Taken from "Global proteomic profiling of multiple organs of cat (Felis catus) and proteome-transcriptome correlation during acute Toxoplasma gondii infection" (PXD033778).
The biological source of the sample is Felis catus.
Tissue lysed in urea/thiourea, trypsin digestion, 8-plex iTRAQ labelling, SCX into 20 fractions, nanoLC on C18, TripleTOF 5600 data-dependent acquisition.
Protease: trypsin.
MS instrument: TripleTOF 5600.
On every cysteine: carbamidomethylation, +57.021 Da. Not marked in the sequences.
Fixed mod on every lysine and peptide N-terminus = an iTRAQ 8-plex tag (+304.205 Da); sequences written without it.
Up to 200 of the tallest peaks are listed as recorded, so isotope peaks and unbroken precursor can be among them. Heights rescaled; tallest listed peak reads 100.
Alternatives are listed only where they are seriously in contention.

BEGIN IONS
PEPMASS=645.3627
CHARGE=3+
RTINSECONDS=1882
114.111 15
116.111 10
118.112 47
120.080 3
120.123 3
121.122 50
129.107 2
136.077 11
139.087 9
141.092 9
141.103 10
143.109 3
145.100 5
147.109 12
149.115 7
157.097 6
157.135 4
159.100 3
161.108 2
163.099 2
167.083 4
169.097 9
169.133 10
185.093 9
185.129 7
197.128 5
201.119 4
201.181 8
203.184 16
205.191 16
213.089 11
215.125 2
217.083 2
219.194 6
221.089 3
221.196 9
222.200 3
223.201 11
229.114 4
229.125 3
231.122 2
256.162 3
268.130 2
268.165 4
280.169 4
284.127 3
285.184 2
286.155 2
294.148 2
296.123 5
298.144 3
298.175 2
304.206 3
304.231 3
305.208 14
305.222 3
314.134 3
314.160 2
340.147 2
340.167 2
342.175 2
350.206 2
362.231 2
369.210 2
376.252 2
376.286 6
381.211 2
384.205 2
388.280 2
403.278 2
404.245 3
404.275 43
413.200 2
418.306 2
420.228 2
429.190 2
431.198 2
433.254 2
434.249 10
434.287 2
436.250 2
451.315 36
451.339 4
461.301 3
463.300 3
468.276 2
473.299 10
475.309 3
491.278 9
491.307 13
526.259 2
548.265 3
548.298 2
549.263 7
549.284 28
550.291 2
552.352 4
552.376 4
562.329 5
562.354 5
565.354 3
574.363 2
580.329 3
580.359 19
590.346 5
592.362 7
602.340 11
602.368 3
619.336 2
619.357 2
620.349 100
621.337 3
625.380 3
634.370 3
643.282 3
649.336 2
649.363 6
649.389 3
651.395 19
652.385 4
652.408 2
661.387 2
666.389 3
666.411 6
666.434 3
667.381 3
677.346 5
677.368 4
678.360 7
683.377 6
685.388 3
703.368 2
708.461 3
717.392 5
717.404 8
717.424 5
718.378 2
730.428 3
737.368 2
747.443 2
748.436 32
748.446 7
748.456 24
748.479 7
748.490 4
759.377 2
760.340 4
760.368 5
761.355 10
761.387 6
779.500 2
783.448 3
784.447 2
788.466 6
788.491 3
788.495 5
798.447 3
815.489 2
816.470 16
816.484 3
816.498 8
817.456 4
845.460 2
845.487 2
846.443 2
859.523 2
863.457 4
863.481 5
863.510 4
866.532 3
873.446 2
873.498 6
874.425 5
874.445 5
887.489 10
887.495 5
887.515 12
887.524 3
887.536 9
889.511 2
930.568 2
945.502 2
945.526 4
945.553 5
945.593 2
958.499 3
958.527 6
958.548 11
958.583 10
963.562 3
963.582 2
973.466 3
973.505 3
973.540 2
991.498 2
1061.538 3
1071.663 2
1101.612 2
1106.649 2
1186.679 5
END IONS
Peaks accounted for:
m/z 114.111: tag reporter
m/z 116.111: tag reporter
m/z 118.112: tag reporter
m/z 120.123: tag reporter
m/z 121.122: tag reporter
m/z 256.162: internal AAL
m/z 268.165: internal PVA
m/z 296.123: internal SEP-H2O
m/z 314.134: internal SEP
m/z 376.286: a1
m/z 404.275: b1
m/z 413.200: internal SEPV
m/z 434.287: y1-NH3
m/z 451.315: y1
m/z 473.299: b2-H2O
m/z 491.307: b2
m/z 562.354: y2-H2O
m/z 580.359: y2
m/z 592.362: a3
m/z 602.340: b3-H2O
m/z 620.349: b3
m/z 634.370: y3-NH3
m/z 649.363: y10-NH3++
m/z 651.395: y3
m/z 717.404: b4
m/z 730.428: y4-H2O
m/z 748.446: y4
m/z 798.447: b5-H2O
m/z 816.470: b5
m/z 845.460: y5-H2O
m/z 846.443: y5-NH3
m/z 863.481: y5
m/z 887.515: b6
m/z 958.548: b7
m/z 1101.612: y8-NH3
m/z 1186.679: b9
Plausible peptides:
1. VSEPVAALDPAEK | high
Calculated mass: 1933.0982 Da
Mass error: -16.5 ppm
Matched intensity: 39%
Bond coverage: 12 of 12
Source protein: Myomesin 1 (MYOM1, A0ABI7WGJ8)
Organism: Felis catus
Neutral mass: 1933.066 Da
Residues the ladder does not order: none